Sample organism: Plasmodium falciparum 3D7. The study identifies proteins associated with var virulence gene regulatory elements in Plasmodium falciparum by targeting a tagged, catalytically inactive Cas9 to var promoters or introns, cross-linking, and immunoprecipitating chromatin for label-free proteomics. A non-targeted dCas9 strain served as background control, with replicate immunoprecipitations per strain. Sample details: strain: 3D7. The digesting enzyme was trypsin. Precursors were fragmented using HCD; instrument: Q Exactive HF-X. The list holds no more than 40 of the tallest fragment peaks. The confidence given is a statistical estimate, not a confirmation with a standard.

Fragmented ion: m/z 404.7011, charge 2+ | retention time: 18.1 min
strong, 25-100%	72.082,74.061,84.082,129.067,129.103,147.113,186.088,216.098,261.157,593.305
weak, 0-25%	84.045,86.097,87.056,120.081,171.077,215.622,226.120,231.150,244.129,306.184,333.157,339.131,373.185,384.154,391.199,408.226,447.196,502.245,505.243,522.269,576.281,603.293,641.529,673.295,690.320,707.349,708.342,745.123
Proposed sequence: TNANFNK (prob. 0.99)
Modified residues: none; Precursor error: +0.2 ppm; Organism: Plasmodium falciparum; Stretches of unproven order: none
Annotation:
  74.06 a1
  129.10 y1-18
  84.08 immonium K-17
  216.10 b2
  593.31 y5
  147.11 y1
  261.16 y2
  186.09 int(NA)
  120.08 immonium F
  408.23 y3
  522.27 y4
  707.35 y6
  690.32 y6-17
  244.13 y2-17
  87.06 immonium N
  384.15 b4-17
  505.24 y4-17
  333.16 int(ANF)
  391.20 y3-17
  576.28 y5-17